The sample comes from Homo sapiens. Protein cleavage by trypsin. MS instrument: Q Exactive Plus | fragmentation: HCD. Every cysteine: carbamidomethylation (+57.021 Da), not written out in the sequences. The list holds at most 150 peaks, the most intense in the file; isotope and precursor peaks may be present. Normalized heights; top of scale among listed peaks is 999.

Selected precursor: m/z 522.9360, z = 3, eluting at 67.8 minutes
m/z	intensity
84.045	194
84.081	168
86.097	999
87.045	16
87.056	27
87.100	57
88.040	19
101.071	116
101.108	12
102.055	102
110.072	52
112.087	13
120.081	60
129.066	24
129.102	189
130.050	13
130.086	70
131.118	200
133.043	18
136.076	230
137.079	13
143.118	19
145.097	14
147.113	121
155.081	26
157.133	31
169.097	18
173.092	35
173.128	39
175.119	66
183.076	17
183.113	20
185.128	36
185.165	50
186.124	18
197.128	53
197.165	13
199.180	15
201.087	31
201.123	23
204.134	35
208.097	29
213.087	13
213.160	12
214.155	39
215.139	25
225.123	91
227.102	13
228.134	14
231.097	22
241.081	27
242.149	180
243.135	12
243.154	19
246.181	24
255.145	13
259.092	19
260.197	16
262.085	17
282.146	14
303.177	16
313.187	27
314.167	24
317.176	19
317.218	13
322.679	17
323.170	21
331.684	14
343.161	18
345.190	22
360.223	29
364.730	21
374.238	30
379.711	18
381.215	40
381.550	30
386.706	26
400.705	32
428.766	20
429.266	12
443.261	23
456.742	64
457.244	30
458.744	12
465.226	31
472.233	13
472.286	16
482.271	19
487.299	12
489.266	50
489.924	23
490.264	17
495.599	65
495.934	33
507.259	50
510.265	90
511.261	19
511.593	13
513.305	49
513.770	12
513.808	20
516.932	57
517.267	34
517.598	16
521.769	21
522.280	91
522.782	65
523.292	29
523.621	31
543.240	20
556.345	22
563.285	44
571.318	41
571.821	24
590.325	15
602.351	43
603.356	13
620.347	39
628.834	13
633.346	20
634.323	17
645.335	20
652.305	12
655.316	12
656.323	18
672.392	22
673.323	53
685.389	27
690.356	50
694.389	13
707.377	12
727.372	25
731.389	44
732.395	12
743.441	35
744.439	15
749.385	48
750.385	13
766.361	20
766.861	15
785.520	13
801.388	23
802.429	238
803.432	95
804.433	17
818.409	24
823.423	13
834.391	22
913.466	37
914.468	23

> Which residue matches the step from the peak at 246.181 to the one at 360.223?
The observed gap, 114.042, agrees with the residue mass of asparagine (N), 114.043.

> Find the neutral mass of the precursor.
1565.786 Da; that is (m/z − 1.00728) times 3.

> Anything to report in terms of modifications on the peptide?
The answer is yes: oxidation on M9.

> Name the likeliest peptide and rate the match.
QLREYQELM(ox)NVK (confidence 99%)

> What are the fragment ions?
86.10	immonium L/I
136.08	immonium Y
84.05	immonium E-H2O
129.10	y1-H2O
242.15	b2
84.08	immonium K-NH3
147.11	y1
101.07	a1
102.06	immonium E
225.12	b2-NH3
510.27	b4-NH3
130.09	y1-NH3
516.93	prec-H2O+++
87.10	immonium L/I iso1
673.32	b5-NH3
507.26	y4
690.36	b5
749.39	y6
214.16	a2
620.35	y5
517.27	prec-H2O+++ iso1
400.71	b6-H2O++
465.23	b7-H2O++
360.22	y3
87.06	immonium N
685.39	y6-CH4SO
215.14	int EL-CO
818.41	b6
246.18	y2
443.26	y4-CH4SO
801.39	b6-NH3
556.35	y5-CH4SO
243.15	b2 iso1
262.09	int M(ox)N
517.60	prec-H2O+++ iso2
255.15	b4-H2O++
112.09	immonium R-NH3
750.39	y6 iso1
137.08	immonium Y iso1
652.31	b10-H2O++
243.14	int EL
101.11	immonium K

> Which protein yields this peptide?
Keratin, type II cytoskeletal 8 (KRT8, P05787), residues 370 to 381.